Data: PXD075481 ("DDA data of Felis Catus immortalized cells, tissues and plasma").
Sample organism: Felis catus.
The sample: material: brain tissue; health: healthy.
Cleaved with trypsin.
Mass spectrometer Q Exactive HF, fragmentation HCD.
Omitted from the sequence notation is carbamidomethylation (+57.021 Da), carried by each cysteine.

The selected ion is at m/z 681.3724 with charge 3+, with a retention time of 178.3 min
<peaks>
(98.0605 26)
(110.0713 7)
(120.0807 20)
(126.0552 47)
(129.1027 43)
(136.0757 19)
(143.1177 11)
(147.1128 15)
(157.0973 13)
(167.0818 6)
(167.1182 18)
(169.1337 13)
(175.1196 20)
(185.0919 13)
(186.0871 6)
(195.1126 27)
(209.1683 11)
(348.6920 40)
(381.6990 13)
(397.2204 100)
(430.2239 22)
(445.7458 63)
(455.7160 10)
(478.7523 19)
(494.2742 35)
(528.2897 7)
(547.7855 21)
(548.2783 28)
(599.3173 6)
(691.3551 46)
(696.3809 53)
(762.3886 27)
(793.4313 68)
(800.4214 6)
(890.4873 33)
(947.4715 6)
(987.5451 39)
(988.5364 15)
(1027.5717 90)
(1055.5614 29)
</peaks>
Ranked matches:
1. ARPPGPDAPPVPPPPAAGQPR, probability 99%
PTMs: none
Formula: C92H144N28O25
Share of listed intensity explained: 69%
Backbone bonds with an ion: 10 of 20
Neutral mass: 2041.095 Da
Annotation: 167.12 [internal PP-CO] | 175.12 [y1] | 186.09 [internal GQ] | 195.11 [internal PP] | 348.69 [y7^2] | 381.70 [b8^2] | 397.22 [y8^2] | 430.22 [b9^2] | 445.75 [y9^2] | 478.75 [b10^2] | 494.27 [y10^2] | 528.29 [y5] | 691.36 [b7] | 696.38 [y7] | 762.39 [b8] | 793.43 [y8] | 890.49 [y9] | 987.55 [y10] | 1027.57 [a11] | 1055.56 [b11]